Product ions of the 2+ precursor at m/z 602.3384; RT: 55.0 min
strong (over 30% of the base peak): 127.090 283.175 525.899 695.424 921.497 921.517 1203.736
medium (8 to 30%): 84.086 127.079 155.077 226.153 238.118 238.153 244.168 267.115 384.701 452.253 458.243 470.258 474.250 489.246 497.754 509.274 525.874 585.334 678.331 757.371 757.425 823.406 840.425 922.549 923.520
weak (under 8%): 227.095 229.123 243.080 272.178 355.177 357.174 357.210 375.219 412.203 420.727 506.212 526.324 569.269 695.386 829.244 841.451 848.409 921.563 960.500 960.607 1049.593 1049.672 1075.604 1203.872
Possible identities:
#1 [Carbamidomethyl]-PKPEPKPEPK [0.65]
#2 PK[Carbamidomethyl]PEPKPEPK [0.05]
Observed mass: 1202.662 Da
Ion assignments (first sequence):
mz,ion
244.168,y2
470.258,y4
921.497,y8
1049.593,y9
283.175,b2
509.274,b4
960.500,b8
226.153,y2-H2O
452.253,y4-H2O

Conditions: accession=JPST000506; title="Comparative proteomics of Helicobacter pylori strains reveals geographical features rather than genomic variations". The sample: organism: Helicobacter pylori. Proteins were proteolysed with trypsin.